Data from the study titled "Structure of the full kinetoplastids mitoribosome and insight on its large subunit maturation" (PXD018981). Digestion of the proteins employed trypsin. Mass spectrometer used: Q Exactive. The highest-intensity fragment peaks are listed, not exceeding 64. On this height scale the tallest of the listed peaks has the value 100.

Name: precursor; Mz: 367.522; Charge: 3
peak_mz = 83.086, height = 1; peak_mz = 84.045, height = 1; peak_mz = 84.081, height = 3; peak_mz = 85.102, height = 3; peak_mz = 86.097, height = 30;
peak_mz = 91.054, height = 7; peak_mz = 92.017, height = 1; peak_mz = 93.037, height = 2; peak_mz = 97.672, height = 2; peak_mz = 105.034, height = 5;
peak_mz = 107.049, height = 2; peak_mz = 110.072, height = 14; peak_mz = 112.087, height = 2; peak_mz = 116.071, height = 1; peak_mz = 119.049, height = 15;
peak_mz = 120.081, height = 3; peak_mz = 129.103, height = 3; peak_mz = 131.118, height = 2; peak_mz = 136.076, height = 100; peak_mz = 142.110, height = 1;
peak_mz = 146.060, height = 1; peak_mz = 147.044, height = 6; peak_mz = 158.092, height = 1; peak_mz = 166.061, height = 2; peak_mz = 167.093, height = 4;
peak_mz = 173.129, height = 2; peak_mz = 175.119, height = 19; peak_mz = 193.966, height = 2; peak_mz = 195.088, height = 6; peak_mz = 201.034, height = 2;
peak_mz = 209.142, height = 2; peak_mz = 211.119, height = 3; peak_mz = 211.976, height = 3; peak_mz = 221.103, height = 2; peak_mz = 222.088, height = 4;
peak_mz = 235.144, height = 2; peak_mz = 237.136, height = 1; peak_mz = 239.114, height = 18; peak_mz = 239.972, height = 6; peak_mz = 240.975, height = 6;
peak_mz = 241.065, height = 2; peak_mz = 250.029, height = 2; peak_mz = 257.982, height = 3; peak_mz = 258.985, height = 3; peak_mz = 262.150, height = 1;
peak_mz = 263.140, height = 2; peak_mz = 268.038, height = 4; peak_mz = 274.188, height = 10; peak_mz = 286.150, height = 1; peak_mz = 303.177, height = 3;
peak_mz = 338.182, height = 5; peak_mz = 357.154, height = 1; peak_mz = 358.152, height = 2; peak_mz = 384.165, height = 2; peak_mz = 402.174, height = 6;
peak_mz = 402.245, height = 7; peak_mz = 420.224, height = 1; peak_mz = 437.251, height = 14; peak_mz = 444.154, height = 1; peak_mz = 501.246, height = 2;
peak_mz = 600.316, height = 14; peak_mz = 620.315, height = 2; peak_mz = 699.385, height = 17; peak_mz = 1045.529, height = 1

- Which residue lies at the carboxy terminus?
  R = arginine.

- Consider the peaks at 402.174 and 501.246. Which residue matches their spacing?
  The peaks are 99.072 apart, matching valine (V) with residue mass 99.068.

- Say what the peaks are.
  175.119 is y1 +R, 274.188 is y2 +V, 437.251 is y3 +Y, 600.316 is y4 +Y, 699.385 is y5 +V, 402.174 is b3 +YTH, 501.246 is b4 +V, 158.092 is y1-NH3, 420.224 is y3-NH3, 384.165 is b3-H2O, 209.142 is int(HV-CO), 211.119 is int(TH-CO), 221.103 is int(TH-H2O), 235.144 is int(VY-CO), 237.136 is int(HV), 239.114 is int(TH), 263.140 is int(VY), 338.182 is int(THV), 110.072 is imm. H, 112.087 is imm. R-NH3, 136.076 is imm. Y

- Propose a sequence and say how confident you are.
  YTHVYYVR (prob. 99%)

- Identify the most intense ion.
  m/z 136.076: imm. Y, the immonium ion of tyrosine.

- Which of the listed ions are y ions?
  y1, y2, y3, y4 and y5.